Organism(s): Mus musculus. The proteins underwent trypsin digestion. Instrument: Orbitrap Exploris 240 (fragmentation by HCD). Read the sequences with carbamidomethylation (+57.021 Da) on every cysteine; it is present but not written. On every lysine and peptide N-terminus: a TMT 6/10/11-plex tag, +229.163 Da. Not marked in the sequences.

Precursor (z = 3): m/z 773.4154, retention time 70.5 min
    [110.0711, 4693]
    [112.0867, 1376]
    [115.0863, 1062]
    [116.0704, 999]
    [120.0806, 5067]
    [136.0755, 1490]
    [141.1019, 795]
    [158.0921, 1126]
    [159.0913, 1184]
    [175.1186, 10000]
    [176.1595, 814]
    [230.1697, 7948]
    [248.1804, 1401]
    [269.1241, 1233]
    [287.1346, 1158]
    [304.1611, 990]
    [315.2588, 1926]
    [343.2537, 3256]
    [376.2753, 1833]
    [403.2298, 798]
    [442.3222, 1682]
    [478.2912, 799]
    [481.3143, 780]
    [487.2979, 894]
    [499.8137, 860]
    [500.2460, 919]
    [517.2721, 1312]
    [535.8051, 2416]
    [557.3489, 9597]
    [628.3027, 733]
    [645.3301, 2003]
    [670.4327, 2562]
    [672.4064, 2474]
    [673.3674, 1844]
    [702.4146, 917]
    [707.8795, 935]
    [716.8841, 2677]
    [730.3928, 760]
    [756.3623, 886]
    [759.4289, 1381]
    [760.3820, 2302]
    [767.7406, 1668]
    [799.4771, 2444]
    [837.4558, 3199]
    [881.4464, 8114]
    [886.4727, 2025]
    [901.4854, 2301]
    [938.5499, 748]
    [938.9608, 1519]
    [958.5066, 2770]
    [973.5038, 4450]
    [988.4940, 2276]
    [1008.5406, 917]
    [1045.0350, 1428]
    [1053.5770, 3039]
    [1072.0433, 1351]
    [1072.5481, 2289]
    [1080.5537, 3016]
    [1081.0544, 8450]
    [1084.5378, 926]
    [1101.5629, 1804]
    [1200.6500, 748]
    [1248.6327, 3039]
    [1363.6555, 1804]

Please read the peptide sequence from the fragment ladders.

The neutral mass of the precursor (m/z 773.4154, 3+) is 2317.224 Da.

y ladder from the C-terminus, baseline water + proton = 19.018:
y1 175.1186: +156.1008 = R
y2 304.1611: +129.0425 = E
y3 403.2298: +99.0687 = V
y4 517.2721: +114.0423 = N
y5 645.3301: +128.0580 = Q
y7 886.4727: +241.1426 = possibly L/I + Q
y8 973.5038: +87.0311 = S
y9 1101.5629: +128.0591 = Q
y10 1248.6327: +147.0698 = F
y11 1363.6555: +115.0228 = D
MH+ exceeds the last y ion by 954.58, corresponding to a gap of unknown composition

b ions: N-terminus first, starting mass one proton (1.007):
b1 343.2537: +342.2464 = L/I with the terminal +229.16
b2 442.3222: +99.0685 = V
b3 557.3489: +115.0267 = D
b4 670.4327: +113.0838 = L/I
b5 799.4771: +129.0444 = E

From b 799.4771, y 1363.6555 and the neutral mass: 156.11 = R

Combined: LVDLERDFQS<gap 241.1426>QNVER. These steps give only the mass of each gap. Any L could be I.

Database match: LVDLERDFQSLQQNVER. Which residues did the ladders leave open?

LQ weighs 241.143, for the gap of 241.1426.
Peptide mass: 2317.223 Da (calculated).

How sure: very strong
Fragment ions: 175.1186 -> y1; 557.3489 -> b3; 881.4464 -> y14^2; 230.1697 -> intact tag; 120.0806 -> imm(F); 973.5038 -> y8; 343.2537 -> b1; 837.4558 -> b12^2; 1053.5770 -> b7-17; 1248.6327 -> y10; 958.5066 -> b14^2; 716.8841 -> b10^2; 670.4327 -> b4; 799.4771 -> b5; 535.8051 -> b7^2; 760.3820 -> y12^2; 901.4854 -> b13^2; 988.4940 -> y16^2; 886.4727 -> y7; 645.3301 -> y5; 315.2588 -> a1; 673.3674 -> b9^2; 1101.5629 -> y9; 1363.6555 -> y11; 442.3222 -> b2; 767.7406 -> parent-17^3; 938.9608 -> y15^2; 112.0867 -> imm(R-17); 517.2721 -> y4; 287.1346 -> y2-17; 158.0921 -> y1-17; 304.1611 -> y2; 707.8795 -> b10-18^2; 1084.5378 -> y9-17; 500.2460 -> y4-17; 756.3623 -> y6-17; 478.2912 -> b6^2; 403.2298 -> y3; 938.5499 -> b6-17; 1200.6500 -> b8-17; 628.3027 -> y5-17